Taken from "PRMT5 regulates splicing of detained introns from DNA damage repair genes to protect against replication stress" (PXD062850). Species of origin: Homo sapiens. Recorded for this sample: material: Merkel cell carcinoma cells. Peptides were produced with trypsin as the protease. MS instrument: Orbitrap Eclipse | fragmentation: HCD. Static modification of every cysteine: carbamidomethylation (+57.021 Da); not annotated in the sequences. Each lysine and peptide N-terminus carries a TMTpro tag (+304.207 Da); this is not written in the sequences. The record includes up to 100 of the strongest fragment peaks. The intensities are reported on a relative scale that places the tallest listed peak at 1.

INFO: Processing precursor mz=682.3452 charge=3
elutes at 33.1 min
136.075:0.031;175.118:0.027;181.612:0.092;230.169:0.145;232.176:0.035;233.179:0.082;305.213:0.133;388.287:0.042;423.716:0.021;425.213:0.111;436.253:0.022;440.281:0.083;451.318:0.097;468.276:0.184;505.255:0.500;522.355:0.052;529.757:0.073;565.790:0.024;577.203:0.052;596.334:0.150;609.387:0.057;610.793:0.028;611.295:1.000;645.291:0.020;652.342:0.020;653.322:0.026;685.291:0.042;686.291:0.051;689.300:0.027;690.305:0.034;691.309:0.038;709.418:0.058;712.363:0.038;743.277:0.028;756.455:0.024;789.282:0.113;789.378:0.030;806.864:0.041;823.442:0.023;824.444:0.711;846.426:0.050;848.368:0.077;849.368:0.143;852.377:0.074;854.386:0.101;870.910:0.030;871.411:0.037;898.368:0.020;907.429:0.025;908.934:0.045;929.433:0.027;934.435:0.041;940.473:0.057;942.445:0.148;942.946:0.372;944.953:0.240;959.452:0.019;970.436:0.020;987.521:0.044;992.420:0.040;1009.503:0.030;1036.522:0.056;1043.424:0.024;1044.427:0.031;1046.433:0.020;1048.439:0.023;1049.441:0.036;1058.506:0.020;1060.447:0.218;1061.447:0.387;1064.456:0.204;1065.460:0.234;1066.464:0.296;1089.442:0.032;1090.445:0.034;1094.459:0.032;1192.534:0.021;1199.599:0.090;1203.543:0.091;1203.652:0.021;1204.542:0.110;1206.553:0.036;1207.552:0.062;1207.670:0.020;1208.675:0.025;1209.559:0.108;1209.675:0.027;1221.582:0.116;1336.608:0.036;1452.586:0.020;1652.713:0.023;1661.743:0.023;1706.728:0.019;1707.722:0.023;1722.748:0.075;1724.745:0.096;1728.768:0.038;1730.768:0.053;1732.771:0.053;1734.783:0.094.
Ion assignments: 451.318 = y1 +K, 522.355 = y2 +A, 609.387 = y3 +S, 756.455 = y4 +F, 987.521 = y6 +AC, 1221.582 = y8 +PD(+21.98), 611.295 = y8^2, 1336.608 = y9 +D, 789.378 = y11^2 +QI, 468.276 = b1 +Y, 596.334 = b2 +Q, 709.418 = b3 +I, 824.444 = b4 +D, 1058.506 = b6 +PD(+21.98), 440.281 = a1, 136.075 = immonium Y, 305.213 = cleaved tag
Top hit: YQIDPDACFSAK with a sodium ion in place of a proton (+21.982 Da) (unlocalised) - fairly high
Protein match: Non-selective voltage-gated ion channel VDAC1 (VDAC1, P21796)